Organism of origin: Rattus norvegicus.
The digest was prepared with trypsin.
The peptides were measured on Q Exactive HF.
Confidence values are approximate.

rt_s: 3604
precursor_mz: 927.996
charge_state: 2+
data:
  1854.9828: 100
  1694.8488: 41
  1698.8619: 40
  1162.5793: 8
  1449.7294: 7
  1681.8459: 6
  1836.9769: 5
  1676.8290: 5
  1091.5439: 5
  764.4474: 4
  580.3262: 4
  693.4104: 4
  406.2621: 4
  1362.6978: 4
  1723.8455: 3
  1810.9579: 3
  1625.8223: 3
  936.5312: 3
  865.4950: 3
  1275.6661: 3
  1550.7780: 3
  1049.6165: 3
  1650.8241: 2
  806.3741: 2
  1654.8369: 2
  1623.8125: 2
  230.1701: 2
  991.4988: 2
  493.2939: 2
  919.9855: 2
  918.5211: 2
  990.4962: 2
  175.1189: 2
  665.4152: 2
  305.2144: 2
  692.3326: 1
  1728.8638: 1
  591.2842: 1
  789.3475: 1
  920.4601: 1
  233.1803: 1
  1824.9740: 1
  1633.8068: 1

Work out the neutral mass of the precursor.
M = (m/z − 1.00728) × 2 = 1853.977 Da.

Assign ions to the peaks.
175.1189 [y_1 +R] | 591.2842 [y_7] | 692.3326 [y_8 +T] | 806.3741 [y_9 +N] | 990.4962 [y_11 +AL] | 1091.5439 [y_12 +T] | 1162.5793 [y_13 +A] | 1275.6661 [y_14 +I] | 1362.6978 [y_15 +S] | 1449.7294 [y_16 +S] | 406.2621 [b_1 +(tmtpro)-T] | 493.2939 [b_2 +S] | 580.3262 [b_3 +S] | 693.4104 [b_4 +I] | 764.4474 [b_5 +A] | 865.4950 [b_6 +T] | 936.5312 [b_7 +A] | 1049.6165 [b_8 +L] | 789.3475 [y_9-NH3] | 918.5211 [b_7-H2O] | 665.4152 [a_4] | 1854.9828 [precursor] | 305.2144 [cleaved tag] | 991.4988 [y_11 isotope]

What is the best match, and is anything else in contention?
(tmtpro)-TSSIATALNTSGAGGSR 99%

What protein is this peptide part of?
Misshapen-like kinase 1 (Mink1, F1LP90), residues 674 to 690.

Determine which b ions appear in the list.
b1, b2, b3, b4, b5, b6, b7 and b8.